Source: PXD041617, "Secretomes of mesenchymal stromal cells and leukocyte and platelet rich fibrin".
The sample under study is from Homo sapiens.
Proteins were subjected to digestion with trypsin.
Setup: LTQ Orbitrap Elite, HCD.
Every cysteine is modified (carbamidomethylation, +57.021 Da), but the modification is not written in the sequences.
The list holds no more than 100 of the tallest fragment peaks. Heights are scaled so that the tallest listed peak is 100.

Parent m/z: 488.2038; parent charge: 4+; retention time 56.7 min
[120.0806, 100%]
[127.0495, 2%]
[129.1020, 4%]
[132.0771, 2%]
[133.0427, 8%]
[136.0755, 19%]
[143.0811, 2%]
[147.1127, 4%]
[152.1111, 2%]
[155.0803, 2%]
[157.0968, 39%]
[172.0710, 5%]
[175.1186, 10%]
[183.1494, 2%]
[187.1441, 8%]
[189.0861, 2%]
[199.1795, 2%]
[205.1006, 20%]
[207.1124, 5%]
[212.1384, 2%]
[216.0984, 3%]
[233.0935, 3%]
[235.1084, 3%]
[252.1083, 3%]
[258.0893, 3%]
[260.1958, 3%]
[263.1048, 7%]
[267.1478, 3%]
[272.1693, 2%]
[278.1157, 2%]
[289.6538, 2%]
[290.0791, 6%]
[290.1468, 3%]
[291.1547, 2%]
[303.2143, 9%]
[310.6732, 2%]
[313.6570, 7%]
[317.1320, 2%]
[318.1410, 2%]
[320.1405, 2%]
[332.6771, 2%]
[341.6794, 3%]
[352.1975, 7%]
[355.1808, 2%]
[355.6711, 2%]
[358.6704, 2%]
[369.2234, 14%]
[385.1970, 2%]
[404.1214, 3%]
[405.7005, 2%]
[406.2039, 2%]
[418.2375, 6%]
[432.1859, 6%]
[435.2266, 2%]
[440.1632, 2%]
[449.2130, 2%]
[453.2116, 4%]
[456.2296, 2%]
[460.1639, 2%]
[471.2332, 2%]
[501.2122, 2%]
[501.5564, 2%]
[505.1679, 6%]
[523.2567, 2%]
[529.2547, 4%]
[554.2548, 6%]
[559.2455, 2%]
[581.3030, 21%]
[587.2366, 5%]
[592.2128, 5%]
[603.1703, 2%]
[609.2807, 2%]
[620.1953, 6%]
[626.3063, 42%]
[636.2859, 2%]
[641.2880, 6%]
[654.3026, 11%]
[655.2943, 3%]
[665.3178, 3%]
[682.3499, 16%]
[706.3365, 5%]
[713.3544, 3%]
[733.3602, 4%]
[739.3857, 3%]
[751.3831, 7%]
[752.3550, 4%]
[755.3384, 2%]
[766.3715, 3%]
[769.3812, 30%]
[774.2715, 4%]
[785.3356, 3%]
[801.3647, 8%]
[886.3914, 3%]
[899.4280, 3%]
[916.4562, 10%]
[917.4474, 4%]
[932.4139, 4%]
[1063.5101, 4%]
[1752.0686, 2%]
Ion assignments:
626.3063 y5
136.0755 immonium Y
369.2234 y3
175.1186 y1
133.0427 a1
352.1975 y3-NH3
313.6570 y5++
290.0791 b2
505.1679 b4
620.1953 b5
432.1859 int PGYN
592.2128 int PGYNC
529.2547 y4
774.2715 b7
899.4280 y7
404.1214 b3
739.3857 y6
603.1703 b5-NH3
460.1639 int ENTD
609.2807 y5-NH3
272.1693 y2
Peptide call: CENTDPGYNCLPCPPR, 0.99
Mods: only the fixed ones | Calculated mass: 1948.7866 Da | Mass error: -0.3 ppm | Intensity explained: 25% | Bond coverage: 12 of 15